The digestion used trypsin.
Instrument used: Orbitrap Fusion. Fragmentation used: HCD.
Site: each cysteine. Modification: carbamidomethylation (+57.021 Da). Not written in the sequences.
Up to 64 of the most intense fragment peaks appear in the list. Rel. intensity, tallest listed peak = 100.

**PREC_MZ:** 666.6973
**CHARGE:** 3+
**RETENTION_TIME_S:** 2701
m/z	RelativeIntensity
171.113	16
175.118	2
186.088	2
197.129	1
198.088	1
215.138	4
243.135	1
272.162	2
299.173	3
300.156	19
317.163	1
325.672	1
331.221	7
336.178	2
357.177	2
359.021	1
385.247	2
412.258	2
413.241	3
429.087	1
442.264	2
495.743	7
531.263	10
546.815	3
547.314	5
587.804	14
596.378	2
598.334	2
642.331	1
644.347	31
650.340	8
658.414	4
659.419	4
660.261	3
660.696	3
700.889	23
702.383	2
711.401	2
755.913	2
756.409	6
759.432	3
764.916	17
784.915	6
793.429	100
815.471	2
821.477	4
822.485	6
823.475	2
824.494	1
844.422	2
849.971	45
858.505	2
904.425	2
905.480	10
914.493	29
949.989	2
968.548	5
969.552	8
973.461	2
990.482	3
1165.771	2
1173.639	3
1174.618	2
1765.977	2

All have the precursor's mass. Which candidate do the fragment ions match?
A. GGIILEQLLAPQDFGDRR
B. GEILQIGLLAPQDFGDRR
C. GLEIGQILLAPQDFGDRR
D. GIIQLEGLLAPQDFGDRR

Which one? C, GLEIGQILLAPQDFGDRR. The b and y ions that match come to 12 for A, 16 for B, 19 for C and 15 for D.

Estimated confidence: high
Annotated peaks: 171.113: b2, 175.118: y1, 186.088: int(GQ), 243.135: y4-H2O++, 272.162: a3, 299.173: int(IGQ), 300.156: b3, 317.163: y5-NH3++, 325.672: y5++, 331.221: y2, 385.247: a4, 412.258: int(IGQI), 413.241: b4, 495.743: y8++, 531.263: y9++, 587.804: y10++, 644.347: y11++, 650.340: y5, 660.261: int(PQDFGD), 660.696: p-H2O+++, 700.889: y12++, 711.401: b7, 755.913: y13-H2O++, 756.409: y13-NH3++, 764.916: y13++, 784.915: y14-NH3++, 793.429: y14++, 824.494: b8, 849.971: y15++, 905.480: y16-H2O++, 914.493: y16++, 973.461: y8-NH3, 990.482: y8